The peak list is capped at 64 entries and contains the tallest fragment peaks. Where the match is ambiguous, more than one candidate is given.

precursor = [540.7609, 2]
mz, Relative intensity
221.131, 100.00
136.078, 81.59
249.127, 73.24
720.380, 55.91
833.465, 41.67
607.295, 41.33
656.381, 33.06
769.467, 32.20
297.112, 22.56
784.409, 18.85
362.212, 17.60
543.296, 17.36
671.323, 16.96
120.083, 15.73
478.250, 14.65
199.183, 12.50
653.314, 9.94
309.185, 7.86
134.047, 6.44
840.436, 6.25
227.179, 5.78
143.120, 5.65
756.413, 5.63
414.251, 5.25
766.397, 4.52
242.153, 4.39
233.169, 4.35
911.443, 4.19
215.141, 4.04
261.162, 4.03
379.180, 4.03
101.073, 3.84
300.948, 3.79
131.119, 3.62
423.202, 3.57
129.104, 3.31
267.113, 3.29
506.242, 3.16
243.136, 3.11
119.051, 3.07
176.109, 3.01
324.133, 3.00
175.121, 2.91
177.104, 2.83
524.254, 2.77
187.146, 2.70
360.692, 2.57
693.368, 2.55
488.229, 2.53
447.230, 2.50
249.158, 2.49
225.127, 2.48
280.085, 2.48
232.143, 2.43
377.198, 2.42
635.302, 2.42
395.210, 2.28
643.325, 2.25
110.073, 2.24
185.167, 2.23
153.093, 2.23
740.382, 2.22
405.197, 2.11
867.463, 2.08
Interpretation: EHGVTFLYD
Conf.: 99%
Other contenders: none close
Modifications: none | Formula: C50H69N11O16 | Matched intensity: 27% | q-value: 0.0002 | Protein: DeoR/GlpR family DNA-binding transcription regulator (RAK27_07135, A0AAW9JP69) | Neutral mass: 1079.507 Da | Residues whose order the peaks leave open: E1-H2
Fragment assignments: 110.073 immonium H, 120.083 immonium F, 134.047 y1, 136.078 immonium Y, 267.113 b2, 297.112 y2, 324.133 b3, 395.210 a4, 405.197 b4-18, 423.202 b4, 506.242 b5-18, 524.254 b5, 643.325 a6, 653.314 b6-18, 671.323 b6, 756.413 a7, 766.397 b7-18, 784.409 b7
Likely interfering peptide: TFIIEVM[+15.9949]GR [z=2] - 175.121 y1, 232.143 y2, 249.127 b2, 362.212 b3, 379.180 y3, 478.250 y4, 607.295 y5, 720.380 y6, 833.465 y7

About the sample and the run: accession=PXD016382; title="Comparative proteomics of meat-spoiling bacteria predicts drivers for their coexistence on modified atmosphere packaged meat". Experimental condition: material: bacterial cells; medium: meat simulation medium; time: exponential growth phase. The enzyme used for digestion was trypsin. Mass spectrometer: Q Exactive HF-X. Fragmentation method: HCD.